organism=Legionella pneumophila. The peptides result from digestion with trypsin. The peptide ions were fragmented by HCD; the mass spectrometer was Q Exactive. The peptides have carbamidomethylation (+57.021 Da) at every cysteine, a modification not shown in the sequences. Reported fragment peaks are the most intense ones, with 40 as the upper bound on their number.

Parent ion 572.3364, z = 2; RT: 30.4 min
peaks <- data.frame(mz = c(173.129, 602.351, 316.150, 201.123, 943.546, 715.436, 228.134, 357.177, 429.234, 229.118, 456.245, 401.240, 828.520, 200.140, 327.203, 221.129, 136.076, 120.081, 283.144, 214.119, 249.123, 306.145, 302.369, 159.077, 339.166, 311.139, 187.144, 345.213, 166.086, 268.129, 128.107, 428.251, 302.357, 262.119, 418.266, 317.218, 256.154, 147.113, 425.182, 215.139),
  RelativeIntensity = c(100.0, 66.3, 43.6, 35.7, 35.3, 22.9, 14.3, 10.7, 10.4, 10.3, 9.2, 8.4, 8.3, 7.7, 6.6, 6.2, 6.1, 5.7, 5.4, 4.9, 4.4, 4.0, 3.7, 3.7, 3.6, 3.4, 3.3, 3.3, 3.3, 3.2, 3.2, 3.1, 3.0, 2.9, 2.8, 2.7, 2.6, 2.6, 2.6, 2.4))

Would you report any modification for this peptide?
The answer is no.

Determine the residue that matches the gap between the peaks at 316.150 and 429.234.
A difference of 113.084 is observed; it matches leucine or isoleucine (L/I), residue mass 113.084.

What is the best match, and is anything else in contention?
SIDIIPSTAVK
Probability correct: 99%

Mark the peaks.
y1 at 147.113, y3 at 317.218, y4 at 418.266, y6 at 602.351, y7 at 715.436, y8 at 828.520, y9 at 943.546, b2 at 201.123, b3 at 316.150, b4 at 429.234, y4-NH3 at 401.240, a2 at 173.129, int. ID at 229.118, int. PSTA at 357.177, int. PSTAV at 456.245

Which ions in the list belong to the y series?
y1, y3, y4, y6, y7, y8 and y9.